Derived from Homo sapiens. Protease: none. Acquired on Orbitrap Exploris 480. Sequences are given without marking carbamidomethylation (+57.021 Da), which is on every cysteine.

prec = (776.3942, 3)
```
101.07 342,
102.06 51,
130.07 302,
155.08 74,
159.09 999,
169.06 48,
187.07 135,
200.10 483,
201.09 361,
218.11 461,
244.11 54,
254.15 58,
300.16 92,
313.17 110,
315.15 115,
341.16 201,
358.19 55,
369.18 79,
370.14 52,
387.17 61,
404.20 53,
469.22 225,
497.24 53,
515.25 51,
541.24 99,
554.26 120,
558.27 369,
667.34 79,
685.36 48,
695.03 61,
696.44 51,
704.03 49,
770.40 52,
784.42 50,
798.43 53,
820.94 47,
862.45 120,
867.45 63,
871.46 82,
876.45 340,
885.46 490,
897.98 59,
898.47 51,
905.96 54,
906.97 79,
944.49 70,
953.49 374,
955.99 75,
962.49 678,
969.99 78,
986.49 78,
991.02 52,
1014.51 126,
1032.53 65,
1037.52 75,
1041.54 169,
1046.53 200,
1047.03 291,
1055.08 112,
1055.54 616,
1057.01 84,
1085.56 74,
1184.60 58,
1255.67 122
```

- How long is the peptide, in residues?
  Residues: 22.

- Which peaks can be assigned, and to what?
  218.11 [y2], 404.20 [y3], 558.27 [y5], 906.97 [y17^2], 1014.51 [y19^2], 187.07 [b2], 300.16 [b3], 515.25 [b5], 685.36 [b7], 784.42 [b8], 1055.54 [b10], 1184.60 [b11], 820.94 [b16^2], 885.46 [b17^2], 962.49 [b19^2], 200.10 [y2-H2O], 201.09 [y2-NH3], 387.17 [y3-NH3], 541.24 [y5-NH3], 898.47 [y17-NH3^2], 169.06 [b2-H2O], 369.18 [b4-H2O], 497.24 [b5-H2O], 554.26 [b6-H2O], 667.34 [b7-H2O], 876.45 [b17-H2O^2], 953.49 [b19-H2O^2], 1046.53 [b20-H2O^2], 1047.03 [b20-NH3^2], 102.06 [a1], 770.40 [prec-H2O^3], 155.08 [PG internal], 244.11 [GW internal], 315.15 [WQ internal], 341.16 [PGW internal], 469.22 [PGWQ internal], 101.07 [immonium Q], 159.09 [immonium W]

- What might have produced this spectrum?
    EGLSQGLVDREKGLSAEPGWQA (99%)

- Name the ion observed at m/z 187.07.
  At m/z 187.07 the ion is b2, which denotes the first 2 residues (EG), charge 1+.

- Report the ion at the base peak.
  The signal at m/z 159.09 corresponds to immonium W, namely the immonium ion of tryptophan.

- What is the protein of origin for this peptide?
  Chromogranin-A (CHGA, P10645), residues 204 to 225.

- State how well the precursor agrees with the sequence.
  Theoretical m/z 776.3924; mass error +2.3 ppm.